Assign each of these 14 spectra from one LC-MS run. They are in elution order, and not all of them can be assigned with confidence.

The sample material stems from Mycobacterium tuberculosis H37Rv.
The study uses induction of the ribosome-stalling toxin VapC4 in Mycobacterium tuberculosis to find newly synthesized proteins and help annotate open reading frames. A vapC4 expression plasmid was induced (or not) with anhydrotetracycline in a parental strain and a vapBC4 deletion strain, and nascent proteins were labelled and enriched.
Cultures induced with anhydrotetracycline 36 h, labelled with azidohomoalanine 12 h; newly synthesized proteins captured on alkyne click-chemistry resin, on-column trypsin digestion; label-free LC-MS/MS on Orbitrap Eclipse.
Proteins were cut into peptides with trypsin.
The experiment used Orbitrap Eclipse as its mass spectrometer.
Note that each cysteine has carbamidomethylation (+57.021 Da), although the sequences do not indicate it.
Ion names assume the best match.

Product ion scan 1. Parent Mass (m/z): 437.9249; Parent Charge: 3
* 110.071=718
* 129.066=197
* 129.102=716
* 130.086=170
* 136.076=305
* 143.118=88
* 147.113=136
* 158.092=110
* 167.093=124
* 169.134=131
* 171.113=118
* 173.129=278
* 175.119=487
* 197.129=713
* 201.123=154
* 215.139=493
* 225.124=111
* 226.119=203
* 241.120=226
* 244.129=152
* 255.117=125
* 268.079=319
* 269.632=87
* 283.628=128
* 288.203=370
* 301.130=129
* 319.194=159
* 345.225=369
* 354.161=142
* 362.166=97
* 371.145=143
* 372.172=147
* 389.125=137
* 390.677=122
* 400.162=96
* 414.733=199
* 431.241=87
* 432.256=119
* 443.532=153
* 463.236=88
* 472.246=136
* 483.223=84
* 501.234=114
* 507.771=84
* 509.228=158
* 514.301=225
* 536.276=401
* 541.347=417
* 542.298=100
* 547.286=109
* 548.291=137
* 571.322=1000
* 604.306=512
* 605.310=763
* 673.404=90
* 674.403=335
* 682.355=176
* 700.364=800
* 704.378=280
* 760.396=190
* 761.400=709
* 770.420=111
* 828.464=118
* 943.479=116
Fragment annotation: y1-17 = 158.092, y1 = 175.119, b6-18^2 = 319.194, y3 = 345.225, y5 = 541.347, b5 = 542.298, b7 = 770.420
Best candidate: AREGKLDPVIGR picked at isotope +1
Certainty: 50%
Runners-up: something unlisted - 50%

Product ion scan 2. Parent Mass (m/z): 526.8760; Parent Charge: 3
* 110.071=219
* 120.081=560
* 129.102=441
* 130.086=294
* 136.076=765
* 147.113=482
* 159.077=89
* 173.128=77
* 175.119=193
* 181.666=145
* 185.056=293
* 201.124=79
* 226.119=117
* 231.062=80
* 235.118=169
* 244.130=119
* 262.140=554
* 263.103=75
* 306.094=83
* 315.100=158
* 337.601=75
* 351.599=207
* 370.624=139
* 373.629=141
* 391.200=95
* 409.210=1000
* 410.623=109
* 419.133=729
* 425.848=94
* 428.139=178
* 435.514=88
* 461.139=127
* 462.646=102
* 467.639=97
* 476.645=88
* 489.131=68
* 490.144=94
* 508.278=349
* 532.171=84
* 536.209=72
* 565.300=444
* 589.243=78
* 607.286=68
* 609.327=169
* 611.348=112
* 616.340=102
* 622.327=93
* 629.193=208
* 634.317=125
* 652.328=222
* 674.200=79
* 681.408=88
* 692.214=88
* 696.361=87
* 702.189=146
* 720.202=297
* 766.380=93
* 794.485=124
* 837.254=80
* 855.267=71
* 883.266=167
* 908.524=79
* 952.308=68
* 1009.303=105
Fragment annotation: imm. H = 110.071, imm. F = 120.081, y1-18 = 129.102, y1-17 = 130.086, imm. Y = 136.076, y1 = 147.113, int TV-28 = 173.128, int TV = 201.124, int PH = 235.118, y2-18 = 244.130, y2 = 262.140, int FD = 263.103, b6-18^2 = 351.599, y3-18 = 391.200, y3 = 409.210, a4 = 461.139, b8-18^2 = 476.645, b4 = 489.131, y4 = 508.278, y5 = 609.327, y6 = 696.361, b6-18 = 702.189, b6 = 720.202, a7 = 855.267, b7 = 883.266
Best candidate: DDPHACYSTVFDK with an aluminium ion in place of three protons (+23.958 Da) (unlocalised)
Certainty: 90%
Protein: Albumin (ALB, P02769)

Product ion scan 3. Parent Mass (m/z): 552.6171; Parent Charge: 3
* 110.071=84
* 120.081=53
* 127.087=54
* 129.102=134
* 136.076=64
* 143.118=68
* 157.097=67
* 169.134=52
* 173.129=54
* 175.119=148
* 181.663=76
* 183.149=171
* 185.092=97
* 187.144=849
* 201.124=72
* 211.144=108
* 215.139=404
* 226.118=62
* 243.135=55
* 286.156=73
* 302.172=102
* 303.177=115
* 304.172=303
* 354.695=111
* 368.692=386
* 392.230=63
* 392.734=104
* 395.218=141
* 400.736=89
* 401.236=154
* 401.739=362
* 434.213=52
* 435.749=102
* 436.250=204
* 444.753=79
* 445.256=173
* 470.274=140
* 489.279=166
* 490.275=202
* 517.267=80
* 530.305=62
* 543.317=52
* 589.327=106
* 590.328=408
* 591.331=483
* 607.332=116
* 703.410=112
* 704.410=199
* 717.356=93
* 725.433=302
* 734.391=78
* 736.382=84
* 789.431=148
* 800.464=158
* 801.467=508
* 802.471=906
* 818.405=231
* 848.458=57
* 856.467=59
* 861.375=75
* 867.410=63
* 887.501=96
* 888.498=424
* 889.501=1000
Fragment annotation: imm. H = 110.071, b2-17^2 = 127.087, y1 = 175.119, b5^2 = 304.172, b6^2 = 368.692, y7^2 = 395.218, b7^2 = 434.213, b4 = 470.274, b5-18 = 589.327, b5 = 607.332, y7-64 = 725.433, b6 = 736.382, y7 = 789.431, b7 = 867.410
Best candidate: RIAEHEMPGLM[Oxidation]SLR
Certainty: 55%
Runners-up: something unlisted - 45%

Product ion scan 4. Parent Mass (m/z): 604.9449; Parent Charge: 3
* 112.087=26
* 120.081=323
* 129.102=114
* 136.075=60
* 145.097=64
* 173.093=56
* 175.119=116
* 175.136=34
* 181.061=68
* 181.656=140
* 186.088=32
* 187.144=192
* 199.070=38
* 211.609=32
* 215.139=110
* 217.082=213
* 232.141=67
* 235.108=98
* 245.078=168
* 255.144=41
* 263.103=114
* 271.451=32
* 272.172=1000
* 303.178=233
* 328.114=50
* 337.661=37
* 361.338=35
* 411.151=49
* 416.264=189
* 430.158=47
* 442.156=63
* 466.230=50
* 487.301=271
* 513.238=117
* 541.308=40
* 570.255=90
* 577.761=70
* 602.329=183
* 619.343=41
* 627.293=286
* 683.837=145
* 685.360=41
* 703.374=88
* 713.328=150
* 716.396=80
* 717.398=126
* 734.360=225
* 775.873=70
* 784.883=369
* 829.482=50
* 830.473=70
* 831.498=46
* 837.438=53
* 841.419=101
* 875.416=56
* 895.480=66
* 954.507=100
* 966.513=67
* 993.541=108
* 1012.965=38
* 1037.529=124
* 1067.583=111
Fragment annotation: imm. R-17 = 112.087, y1 = 175.119, int GAG = 186.088, a2 = 217.082, y2 = 232.141, b2 = 245.078, y3 = 303.178, b3-18 = 328.114, y4 = 416.264, y5 = 487.301, y11^2 = 513.238, y12^2 = 577.761, y6 = 602.329, y13^2 = 627.293, y14^2 = 683.837, y7-18 = 685.360, y7 = 703.374, y15^2 = 734.360, y16-18^2 = 775.873, y16^2 = 784.883
Best candidate: DETTIVEGAGDTDAIAGR, carrying a sodium ion in place of a proton (+21.982 Da) at an undetermined site
Certainty: 90%
Protein: Chaperonin GroEL 2 (groEL2, P9WPE7)

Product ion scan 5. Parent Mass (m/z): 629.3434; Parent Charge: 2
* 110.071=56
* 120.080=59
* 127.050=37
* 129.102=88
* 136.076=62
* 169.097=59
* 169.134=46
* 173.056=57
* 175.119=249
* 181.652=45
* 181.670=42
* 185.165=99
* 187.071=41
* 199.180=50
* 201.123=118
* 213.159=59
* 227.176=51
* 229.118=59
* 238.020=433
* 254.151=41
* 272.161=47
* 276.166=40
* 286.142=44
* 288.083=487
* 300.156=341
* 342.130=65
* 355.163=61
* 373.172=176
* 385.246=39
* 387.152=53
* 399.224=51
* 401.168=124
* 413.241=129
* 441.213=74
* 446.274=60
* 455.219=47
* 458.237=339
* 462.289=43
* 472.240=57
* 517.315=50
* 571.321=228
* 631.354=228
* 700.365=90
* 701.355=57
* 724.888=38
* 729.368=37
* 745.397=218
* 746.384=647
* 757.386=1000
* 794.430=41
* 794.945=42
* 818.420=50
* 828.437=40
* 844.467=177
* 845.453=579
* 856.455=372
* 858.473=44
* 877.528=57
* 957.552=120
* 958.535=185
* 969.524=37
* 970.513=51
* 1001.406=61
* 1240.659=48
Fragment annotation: y1 = 175.119, b2 = 187.071, a3 = 272.161, y2 = 276.166, b3 = 300.156, a4 = 385.246, b4 = 413.241, y4 = 446.274, y5 = 517.315, y6 = 631.354, y7 = 746.384, y8-17 = 828.437, y8 = 845.453, y9 = 958.535
Best candidate: ADILVN[Deamidated]NAGITR
Certainty: 98%
Precursor error: -0.2 ppm; Protein: 3-oxoacyl-[acyl-carrier-protein] reductase [NADH] (fabG4, I6Y778); Order not fixed by the main ion series: A1-D2, G9-I10

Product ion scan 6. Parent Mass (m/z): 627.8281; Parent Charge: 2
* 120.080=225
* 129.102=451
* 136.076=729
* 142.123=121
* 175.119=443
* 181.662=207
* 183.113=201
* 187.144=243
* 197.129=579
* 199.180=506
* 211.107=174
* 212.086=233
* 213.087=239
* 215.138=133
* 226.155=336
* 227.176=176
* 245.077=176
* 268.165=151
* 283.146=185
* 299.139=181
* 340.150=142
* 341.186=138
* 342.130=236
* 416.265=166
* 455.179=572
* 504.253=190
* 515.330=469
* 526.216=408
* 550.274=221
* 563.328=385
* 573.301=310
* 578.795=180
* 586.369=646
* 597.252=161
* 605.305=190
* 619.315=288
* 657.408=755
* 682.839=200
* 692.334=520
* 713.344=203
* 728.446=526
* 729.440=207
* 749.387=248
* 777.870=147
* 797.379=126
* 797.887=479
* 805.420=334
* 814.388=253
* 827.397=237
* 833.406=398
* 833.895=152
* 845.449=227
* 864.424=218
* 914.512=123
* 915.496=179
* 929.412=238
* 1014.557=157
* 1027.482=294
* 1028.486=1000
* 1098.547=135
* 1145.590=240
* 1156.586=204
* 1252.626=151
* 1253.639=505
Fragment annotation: imm. Y = 136.076, y1 = 175.119, a2 = 199.180, b2 = 227.176, y5 = 550.274, precursor-17^2 = 619.315, y6 = 713.344, y7 = 814.388, y8 = 929.412, y9 = 1028.486
Best candidate: IIVDTYGGW[Trp->Kynurenin]AR
Certainty: 85%
Runners-up: something unlisted - 15%
Precursor error: +1.0 ppm; Protein: S-adenosylmethionine synthase (metK, P9WGV1); Order not fixed by the main ion series: G7-A10

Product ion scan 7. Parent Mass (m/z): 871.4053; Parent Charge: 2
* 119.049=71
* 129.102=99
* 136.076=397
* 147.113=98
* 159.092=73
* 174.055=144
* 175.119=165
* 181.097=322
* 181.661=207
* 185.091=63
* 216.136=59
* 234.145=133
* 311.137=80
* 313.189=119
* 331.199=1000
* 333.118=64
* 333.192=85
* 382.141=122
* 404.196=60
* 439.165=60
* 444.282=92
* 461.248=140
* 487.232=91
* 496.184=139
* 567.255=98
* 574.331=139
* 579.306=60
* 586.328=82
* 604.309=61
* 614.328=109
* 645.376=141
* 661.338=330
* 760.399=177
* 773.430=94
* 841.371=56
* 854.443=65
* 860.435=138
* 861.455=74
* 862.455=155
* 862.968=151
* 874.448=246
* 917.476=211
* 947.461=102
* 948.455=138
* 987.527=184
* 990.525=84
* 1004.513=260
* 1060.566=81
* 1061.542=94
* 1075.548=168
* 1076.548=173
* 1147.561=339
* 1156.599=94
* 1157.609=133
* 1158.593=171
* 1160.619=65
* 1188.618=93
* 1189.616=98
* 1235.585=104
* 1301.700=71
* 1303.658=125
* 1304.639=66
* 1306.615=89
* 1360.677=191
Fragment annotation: y1-18 = 129.102, imm. Y = 136.076, y1 = 147.113, imm. W = 159.092, int PS = 185.091, y2-18 = 216.136, y2 = 234.145, y3-18 = 313.189, y3 = 331.199, int W[Dioxidation]GG = 333.118, b2 = 382.141, b3 = 439.165, y4 = 444.282, int VCLN = 487.232, b4 = 496.184, y5 = 604.309, y6 = 661.338, y7 = 760.399, y8 = 874.448, y9 = 987.527, y10 = 1147.561, y12 = 1303.658, y13 = 1360.677
Best candidate: YW[Dioxidation]GGVCLNVGCIPSK
Certainty: 90%
Precursor error: -0.2 ppm; Protein: Dihydrolipoyl dehydrogenase (lpdC, P9WHH9); Order not fixed by the main ion series: Y1-W2

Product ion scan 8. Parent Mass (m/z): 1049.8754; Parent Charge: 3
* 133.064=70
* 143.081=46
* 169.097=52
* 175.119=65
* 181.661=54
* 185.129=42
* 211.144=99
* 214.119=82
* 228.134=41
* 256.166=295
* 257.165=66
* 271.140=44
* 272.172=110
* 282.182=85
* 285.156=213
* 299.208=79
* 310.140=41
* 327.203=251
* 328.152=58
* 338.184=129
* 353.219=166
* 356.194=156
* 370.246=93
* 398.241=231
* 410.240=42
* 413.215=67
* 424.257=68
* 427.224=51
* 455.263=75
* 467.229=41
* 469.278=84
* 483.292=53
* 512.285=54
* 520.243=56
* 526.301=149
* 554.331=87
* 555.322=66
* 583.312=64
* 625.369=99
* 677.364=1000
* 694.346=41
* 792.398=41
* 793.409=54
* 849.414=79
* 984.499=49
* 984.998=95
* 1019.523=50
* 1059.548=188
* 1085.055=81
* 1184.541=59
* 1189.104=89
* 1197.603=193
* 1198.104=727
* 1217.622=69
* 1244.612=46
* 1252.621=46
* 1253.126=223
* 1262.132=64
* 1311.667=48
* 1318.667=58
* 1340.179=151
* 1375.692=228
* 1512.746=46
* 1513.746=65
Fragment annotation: b2 = 143.081, y1 = 175.119, int AL = 185.129, int PI = 211.144, int AAA = 214.119, int AGV = 228.134, b3 = 256.166, int AAAG = 271.140, a4 = 299.208, int PET-18 = 310.140, b4 = 327.203, int PET = 328.152, y2 = 338.184, a5 = 370.246, b5 = 398.241, int PETV = 427.224, y3 = 467.229, b6 = 469.278, b7 = 526.301, int PETVGV = 583.312, b8 = 625.369, y5 = 677.364, y6 = 792.398, y7 = 849.414, y19^2 = 984.499, y19^2+i = 984.998, y9 = 1059.548, b24-17^2 = 1085.055, y23^2 = 1197.603, y11 = 1217.622, y24-18^2 = 1253.126, y24^2 = 1262.132, y25^2 = 1311.667, y12 = 1318.667, y26^2 = 1340.179, y13 = 1375.692, y14 = 1512.746, y14+i = 1513.746
Best candidate: AALAAAGVQ[Deamidated]PETVGVVEAHGTGTPIGDPIEYR
Certainty: 45%
Runners-up: AALAAAGVQPETVGVVEAHGTGTPIGDPIEYR picked at isotope +1 - 25%; something unlisted - 30%
A deamidated peptide is hard to tell from a heavier isotope of the unmodified one.

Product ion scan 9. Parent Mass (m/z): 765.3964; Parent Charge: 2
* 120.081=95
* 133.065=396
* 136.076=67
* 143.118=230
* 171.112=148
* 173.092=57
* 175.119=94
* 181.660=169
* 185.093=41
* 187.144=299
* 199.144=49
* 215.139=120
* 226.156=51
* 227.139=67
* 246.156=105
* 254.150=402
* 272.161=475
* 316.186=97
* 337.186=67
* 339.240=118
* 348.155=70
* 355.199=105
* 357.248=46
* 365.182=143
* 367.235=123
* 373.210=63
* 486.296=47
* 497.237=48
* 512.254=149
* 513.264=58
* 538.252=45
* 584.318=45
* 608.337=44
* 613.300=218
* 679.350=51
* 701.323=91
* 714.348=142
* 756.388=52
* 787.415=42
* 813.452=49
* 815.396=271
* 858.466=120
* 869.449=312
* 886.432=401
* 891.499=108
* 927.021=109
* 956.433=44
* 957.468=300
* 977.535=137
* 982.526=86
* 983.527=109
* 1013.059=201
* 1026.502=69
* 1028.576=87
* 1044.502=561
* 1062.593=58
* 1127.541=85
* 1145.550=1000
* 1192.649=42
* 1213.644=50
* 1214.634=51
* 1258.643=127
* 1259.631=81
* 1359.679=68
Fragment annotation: imm. F = 120.081, a2 = 143.118, b2 = 171.112, int AT = 173.092, int IT-28 = 187.144, int IT = 215.139, b3-18 = 254.150, b3 = 272.161, int TIT = 316.186, y2-17 = 348.155, y2 = 365.182, b4-18 = 367.235, int ITSA = 373.210, b5 = 486.296, y3 = 512.254, y4 = 613.300, y5 = 714.348, precursor-18^2 = 756.388, y6 = 815.396, y7 = 886.432, y8 = 957.468, y9-18 = 1026.502, y9 = 1044.502, y10-18 = 1127.541, y10 = 1145.550, y11 = 1258.643, y12 = 1359.679
Best candidate: GITITSAATTTFW[Dioxidation]K
Certainty: 90%
Precursor error: +0.6 ppm; Protein: Elongation factor G (fusA, P9WNM7); Order not fixed by the main ion series: G1-I2, W13-K14

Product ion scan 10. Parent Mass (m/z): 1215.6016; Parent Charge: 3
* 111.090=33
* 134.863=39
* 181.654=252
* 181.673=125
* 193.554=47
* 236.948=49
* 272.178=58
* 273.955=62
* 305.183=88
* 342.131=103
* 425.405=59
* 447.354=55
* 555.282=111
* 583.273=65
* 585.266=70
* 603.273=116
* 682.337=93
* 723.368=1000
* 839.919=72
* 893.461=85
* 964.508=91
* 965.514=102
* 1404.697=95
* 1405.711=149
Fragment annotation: y3 = 305.183, int PED = 342.131, y5 = 555.282, int PEDVAA = 583.273, b5-18 = 585.266, b5 = 603.273, y7 = 723.368, y9 = 893.461, y10 = 964.508, y10+i = 965.514, y14 = 1404.697, y14+i = 1405.711
Best candidate: TSDWIIDLGPEGGAGGGTVVAQGTPEDVAAVPASYTGK picked at isotope +1
Certainty: 60%
Runners-up: something unlisted - 40%

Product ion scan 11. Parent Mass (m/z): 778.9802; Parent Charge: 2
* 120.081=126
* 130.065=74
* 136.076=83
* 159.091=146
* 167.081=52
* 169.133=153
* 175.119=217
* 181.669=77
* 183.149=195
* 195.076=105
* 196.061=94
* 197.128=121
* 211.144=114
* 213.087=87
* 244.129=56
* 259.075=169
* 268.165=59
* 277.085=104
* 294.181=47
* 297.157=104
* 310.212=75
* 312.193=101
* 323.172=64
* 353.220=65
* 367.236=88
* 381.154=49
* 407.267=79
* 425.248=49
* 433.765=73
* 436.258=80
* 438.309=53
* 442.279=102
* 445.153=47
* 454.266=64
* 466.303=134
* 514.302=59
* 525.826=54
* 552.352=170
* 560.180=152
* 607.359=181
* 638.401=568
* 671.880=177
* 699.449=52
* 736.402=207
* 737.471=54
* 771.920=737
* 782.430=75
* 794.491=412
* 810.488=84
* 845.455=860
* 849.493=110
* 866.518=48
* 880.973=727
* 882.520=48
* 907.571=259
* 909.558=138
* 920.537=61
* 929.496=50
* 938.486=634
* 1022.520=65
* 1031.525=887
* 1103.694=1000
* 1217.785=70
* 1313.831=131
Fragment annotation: y1 = 175.119, b3 = 244.129, int PLG = 268.165, int PVP = 294.181, int LPV = 310.212, int TPL = 312.193, b4-18 = 323.172, int GVPV = 353.220, int PVIG = 367.236, int PLPV = 407.267, y4-17 = 425.248, b5-18 = 436.258, y4 = 442.279, b5 = 454.266, int PVIGV = 466.303, y11^2 = 552.352, y6 = 638.401, y7 = 737.471, y8 = 794.491, y9 = 907.571, y11 = 1103.694, y13 = 1313.831
Best candidate: AATPLPVIGVPVPLGR
Certainty: 99%
Precursor error: +0.5 ppm; Protein: N5-carboxyaminoimidazole ribonucleotide mutase (purE, P9WHM1); Order not fixed by the main ion series: A1-T3, P4-L5, P6-V7, P11-V12, P13-G15

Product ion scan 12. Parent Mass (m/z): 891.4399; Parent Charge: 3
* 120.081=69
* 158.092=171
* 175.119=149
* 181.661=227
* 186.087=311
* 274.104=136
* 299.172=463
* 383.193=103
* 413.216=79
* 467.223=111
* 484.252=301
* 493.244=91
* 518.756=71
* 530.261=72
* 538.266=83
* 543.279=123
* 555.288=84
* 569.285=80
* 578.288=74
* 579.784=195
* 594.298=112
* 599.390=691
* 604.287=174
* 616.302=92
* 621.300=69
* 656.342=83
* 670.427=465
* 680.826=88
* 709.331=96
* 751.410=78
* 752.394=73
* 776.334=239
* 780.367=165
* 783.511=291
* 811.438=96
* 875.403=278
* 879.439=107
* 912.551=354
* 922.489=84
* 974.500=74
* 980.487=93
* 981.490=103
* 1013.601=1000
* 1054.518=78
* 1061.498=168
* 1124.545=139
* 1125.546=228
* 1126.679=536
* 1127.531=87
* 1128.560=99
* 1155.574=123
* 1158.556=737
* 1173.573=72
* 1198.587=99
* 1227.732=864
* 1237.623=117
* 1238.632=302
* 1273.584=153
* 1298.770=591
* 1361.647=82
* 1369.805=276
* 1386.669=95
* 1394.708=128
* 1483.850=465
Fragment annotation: imm. F = 120.081, y1-17 = 158.092, y1 = 175.119, int PAVD = 383.193, b5 = 530.261, int PLASSS = 543.279, y10^2 = 579.784, y4 = 604.287, y6 = 776.334, b8 = 811.438, y7 = 875.403, b11-18 = 1054.518, y9 = 1061.498, b12-18 = 1155.574, y10 = 1158.556, b12 = 1173.573, y11 = 1273.584, y12 = 1386.669
Best candidate: FPAVDPLASSSTILDPSVVGDEHYR
Certainty: 90%
Precursor error: -5.6 ppm; Protein: ATP synthase subunit beta (atpD, P9WPU5); Order not fixed by the main ion series: F1-D5, P6-A8, S9-T12, S17-V18, G20-D21, E22-Y24

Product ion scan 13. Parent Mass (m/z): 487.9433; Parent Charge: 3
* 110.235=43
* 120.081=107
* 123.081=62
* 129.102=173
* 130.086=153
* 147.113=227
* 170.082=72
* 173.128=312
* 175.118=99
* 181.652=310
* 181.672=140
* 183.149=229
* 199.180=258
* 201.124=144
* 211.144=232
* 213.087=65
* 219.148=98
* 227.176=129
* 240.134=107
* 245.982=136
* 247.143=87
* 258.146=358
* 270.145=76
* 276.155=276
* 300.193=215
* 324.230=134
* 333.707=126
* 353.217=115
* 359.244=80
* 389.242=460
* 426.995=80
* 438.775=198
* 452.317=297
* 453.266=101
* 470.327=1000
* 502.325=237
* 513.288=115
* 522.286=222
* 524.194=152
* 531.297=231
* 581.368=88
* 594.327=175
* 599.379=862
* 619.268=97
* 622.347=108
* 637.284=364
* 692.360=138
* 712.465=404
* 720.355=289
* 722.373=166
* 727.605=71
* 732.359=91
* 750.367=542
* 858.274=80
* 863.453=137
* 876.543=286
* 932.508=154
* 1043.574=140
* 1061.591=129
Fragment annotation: y1-18 = 129.102, y1-17 = 130.086, y1 = 147.113, a2 = 173.128, int LP-28 = 183.149, int LL-28 = 199.180, b2 = 201.124, int LP = 211.144, int LL = 227.176, y2-18 = 258.146, b3-18 = 270.145, y2 = 276.155, y5^2 = 300.193, int LLP = 324.230, y3 = 389.242, y4 = 502.325, y9-18^2 = 522.286, y9^2 = 531.297, y5-18 = 581.368, y5 = 599.379, b6-18 = 619.268, y11-18^2 = 622.347, b6 = 637.284, y6 = 712.465, a7 = 722.373, b7-18 = 732.359, b7 = 750.367, b8 = 863.453, y9-18 = 1043.574, y9 = 1061.591
Best candidate: ISSLPDLLPLLEK, carrying an aluminium ion in place of three protons (+23.958 Da) at an undetermined site
Certainty: 90%
Protein: Chaperonin GroEL 1 (groEL1, P9WPE9)

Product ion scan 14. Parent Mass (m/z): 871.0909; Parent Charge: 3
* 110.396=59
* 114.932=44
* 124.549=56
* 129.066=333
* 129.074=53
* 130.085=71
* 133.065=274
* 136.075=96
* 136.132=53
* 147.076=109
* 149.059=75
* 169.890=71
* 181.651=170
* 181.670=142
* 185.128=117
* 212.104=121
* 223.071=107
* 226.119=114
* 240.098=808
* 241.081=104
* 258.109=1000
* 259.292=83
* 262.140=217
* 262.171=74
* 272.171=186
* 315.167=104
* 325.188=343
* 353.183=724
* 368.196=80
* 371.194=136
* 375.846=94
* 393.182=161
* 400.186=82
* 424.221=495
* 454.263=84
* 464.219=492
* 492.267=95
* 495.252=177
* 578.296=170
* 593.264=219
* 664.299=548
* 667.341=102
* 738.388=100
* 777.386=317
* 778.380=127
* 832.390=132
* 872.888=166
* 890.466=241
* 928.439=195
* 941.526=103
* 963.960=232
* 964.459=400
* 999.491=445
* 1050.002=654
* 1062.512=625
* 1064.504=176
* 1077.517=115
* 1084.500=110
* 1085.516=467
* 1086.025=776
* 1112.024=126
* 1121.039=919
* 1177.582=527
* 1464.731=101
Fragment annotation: int AG = 129.066, y1-17 = 130.085, int IA = 185.128, b2-18 = 240.098, b2-17 = 241.081, b2 = 258.109, y2 = 262.140, int AATA = 315.167, b3-18 = 353.183, b3 = 371.194, y3 = 393.182, b4-18 = 424.221, y4 = 464.219, b5-18 = 495.252, y5 = 593.264, y6 = 664.299, b7-18 = 667.341, b8-18 = 738.388, y7 = 777.386, y8 = 890.466, y18^2 = 928.439, y19^2 = 963.960, y19^2+i = 964.459, y20^2 = 999.491, y21^2 = 1050.002, y10 = 1062.512, y22^2 = 1085.516, y22^2+i = 1086.025, y23-18^2 = 1112.024, y23^2 = 1121.039, y24^2 = 1177.582
Best candidate: EQIAATAAISAGDQSIGDLIAEAMDK, carrying a sodium ion in place of a proton (+21.982 Da) at an undetermined site
Certainty: 90%
Protein: Chaperonin GroEL 2 (groEL2, P9WPE7)